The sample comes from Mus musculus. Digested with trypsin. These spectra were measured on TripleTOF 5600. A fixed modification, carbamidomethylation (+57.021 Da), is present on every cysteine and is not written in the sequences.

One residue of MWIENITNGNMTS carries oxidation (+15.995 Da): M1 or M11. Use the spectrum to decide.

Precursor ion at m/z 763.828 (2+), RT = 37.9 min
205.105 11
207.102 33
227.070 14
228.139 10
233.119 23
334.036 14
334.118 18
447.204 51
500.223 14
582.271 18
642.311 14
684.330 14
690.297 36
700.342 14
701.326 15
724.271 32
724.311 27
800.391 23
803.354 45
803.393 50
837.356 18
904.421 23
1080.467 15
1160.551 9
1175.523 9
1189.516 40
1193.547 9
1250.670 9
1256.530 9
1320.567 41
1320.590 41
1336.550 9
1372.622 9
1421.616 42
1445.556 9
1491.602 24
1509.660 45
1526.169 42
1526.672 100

Checked against b3 at 447.204, b5 at 690.297 and b10 at 1189.516: M1 fits, no fit for M11. Localized to M1: M[Oxidation]WIENITNGNMTS.

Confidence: 95%
Fragment matches: b2 = 334.118 | b3 = 447.204 | b5 = 690.297 | b7 = 904.421 | y10 = 1080.467 | y11-H2O = 1175.523 | b10 = 1189.516 | y11 = 1193.547 | b11 = 1320.567 | b12 = 1421.616